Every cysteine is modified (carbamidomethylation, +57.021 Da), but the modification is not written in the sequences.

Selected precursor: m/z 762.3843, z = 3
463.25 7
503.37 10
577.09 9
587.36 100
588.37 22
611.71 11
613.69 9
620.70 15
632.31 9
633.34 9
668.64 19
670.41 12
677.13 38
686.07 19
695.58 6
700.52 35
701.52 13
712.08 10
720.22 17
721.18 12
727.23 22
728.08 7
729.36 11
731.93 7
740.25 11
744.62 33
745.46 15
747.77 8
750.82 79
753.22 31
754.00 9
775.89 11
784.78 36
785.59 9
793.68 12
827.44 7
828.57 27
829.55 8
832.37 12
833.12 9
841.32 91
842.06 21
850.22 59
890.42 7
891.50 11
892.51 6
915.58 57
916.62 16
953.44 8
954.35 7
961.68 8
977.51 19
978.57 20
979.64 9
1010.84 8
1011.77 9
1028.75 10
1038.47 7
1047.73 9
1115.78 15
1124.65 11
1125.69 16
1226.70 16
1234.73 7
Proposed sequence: QHDVKGDVYQSLSQLPESVR - 90%
PTMs: none; Theoretical neutral mass: 2284.1448 Da; Precursor error: -6.0 ppm; Explained intensity: 46%; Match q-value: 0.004; Source protein: FeS assembly protein SufD (sufD, A0A0H3KFA1); Protein's organism: Staphylococcus aureus; Residues the ladder does not order: Q1-H2, D3-D7, V8-Q10, P16-R20
Peaks accounted for: 463.25 -> b_4-NH3+, 577.09 -> b_10-H2O++, 587.36 -> y_5+, 588.37 -> y_5+ M+1, 677.13 -> b_12-H2O++, 686.07 -> b_12++, 700.52 -> y_6+, 701.52 -> y_6+ M+1, 729.36 -> b_13++, 744.62 -> y_13-H2O++, 753.22 -> y_13++, 793.68 -> b_14++, 828.57 -> y_7+, 829.55 -> y_7+ M+1, 850.22 -> b_15++, 915.58 -> y_8+, 916.62 -> y_8+ M+1, 1010.84 -> y_18++, 1028.75 -> y_9+, 1115.78 -> y_10+, 1226.70 -> y_11-NH3+

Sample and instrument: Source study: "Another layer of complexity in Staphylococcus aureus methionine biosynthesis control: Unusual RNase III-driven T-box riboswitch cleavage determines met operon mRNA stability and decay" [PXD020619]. Source organism: Staphylococcus aureus subsp. aureus str. Newman. Conditions of this sample: strain: Newman; material: cells; medium: chemically defined medium without methionine; treatment: methionine addition after methionine deprivation; dose: 10 mM methionine; time: 60 min after methionine addition; method: Orbitrap Elite, label-free. The proteins were cleaved with trypsin. Fragmentation used: CID. MS2 resolution: low (0.5 m/z tolerance).